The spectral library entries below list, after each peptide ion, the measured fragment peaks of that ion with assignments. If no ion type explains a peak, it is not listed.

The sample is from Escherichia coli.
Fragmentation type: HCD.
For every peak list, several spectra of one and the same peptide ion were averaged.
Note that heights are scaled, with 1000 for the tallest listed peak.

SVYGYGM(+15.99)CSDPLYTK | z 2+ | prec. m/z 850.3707
129.103/139 y(1)-H2O
136.076/1000 imm. Y
147.113/142 y(1)
159.113/413 a(2)
187.108/220 b(2)
248.160/178 y(2)
278.113/62 int(GYG)
326.170/43 int(DPL)
332.161/76 b(3)-H2O
350.170/59 b(3)
374.211/47 int(PLY)
384.151/40 int(YGY)
389.180/102 b(4)-H2O
407.193/90 b(4)
411.225/153 y(3)
475.259/44 int(PLYT)
489.233/49 int(DPLY)
603.348/38 y(5)-H2O
621.361/685 y(5)
736.385/55 y(6)
823.415/92 y(7)
ID confidence: 99%

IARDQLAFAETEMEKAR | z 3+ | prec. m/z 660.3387
157.134/331 a(2)
171.114/740 b(3)^2+
175.121/1000 y(1)
185.129/348 b(2)
634.338/561 y(5)
654.347/669 precursor-H2O^3+
654.672/378 precursor-NH3^3+
763.376/380 y(6)
768.442/852 b(7)
864.432/611 y(7)
915.509/379 b(8)
924.974/509 y(16)-NH3^2+
986.526/382 b(9)
993.466/421 y(8)
1064.514/397 y(9)
1115.587/247 b(10)
1211.566/302 y(10)
ID confidence: 99%

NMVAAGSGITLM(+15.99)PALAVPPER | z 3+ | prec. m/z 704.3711
216.099/43 int(AGS)
218.098/89 a(2)
246.092/211 b(2)
315.169/78 int(GSGI)
345.162/300 b(3)
416.199/135 b(4)
470.210/42 b(5)-NH3
481.243/44 y(4)-NH3
487.240/71 b(5)
498.270/872 y(4)
597.342/96 y(5)
631.288/47 b(7)
668.377/86 y(6)
670.295/60 b(8)-H2O
671.290/45 b(8)-NH3
688.315/64 b(8)
773.408/39 a(9)
783.384/41 b(9)-H2O
801.401/92 b(9)
852.487/58 y(8)
884.443/196 b(10)-H2O
902.448/60 b(10)
949.553/1000 y(9)
997.524/138 b(11)-H2O
1015.529/50 b(11)
ID confidence: 99%